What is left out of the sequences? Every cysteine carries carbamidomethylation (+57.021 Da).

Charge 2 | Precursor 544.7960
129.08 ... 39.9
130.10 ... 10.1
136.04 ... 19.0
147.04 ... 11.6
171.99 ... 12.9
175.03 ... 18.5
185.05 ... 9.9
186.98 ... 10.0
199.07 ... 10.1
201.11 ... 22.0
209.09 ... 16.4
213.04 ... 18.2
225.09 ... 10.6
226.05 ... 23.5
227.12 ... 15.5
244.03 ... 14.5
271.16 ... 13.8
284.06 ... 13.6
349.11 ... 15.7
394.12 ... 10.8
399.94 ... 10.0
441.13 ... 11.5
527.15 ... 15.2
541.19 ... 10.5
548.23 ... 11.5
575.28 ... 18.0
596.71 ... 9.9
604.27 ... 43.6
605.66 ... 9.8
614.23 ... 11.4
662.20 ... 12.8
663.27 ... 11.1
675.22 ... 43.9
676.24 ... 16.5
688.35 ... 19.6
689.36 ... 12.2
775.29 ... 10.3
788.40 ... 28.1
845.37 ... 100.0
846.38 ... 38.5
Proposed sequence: DKGLAGWVSR, high, 99%
Modifications: none
Elemental formula: C48H77N15O14
Explained intensity: 45%
Bonds covered: 5 of 9
Protein match: Serine phosphatase (Tery_5014, Q10UZ8)
Species: Trichodesmium erythraeum
Neutral mass: 1087.577 Da
Annotation: 845.37 is y8, 675.22 is y6, 604.27 is y5, 846.38 is y8 isotope, 788.40 is y7, 226.05 is b2-H2O, 175.03 is y1, 676.24 is y6 isotope, 244.03 is b2, 284.06 is b3-NH3

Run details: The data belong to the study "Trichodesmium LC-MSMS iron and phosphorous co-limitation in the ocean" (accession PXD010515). The sample is from Trichodesmium erythraeum IMS101. Sample details: strain: IMS101. Proteins were digested with trypsin. MS used: Orbitrap Fusion. Fragment masses are of low resolution, good to about 0.5 m/z.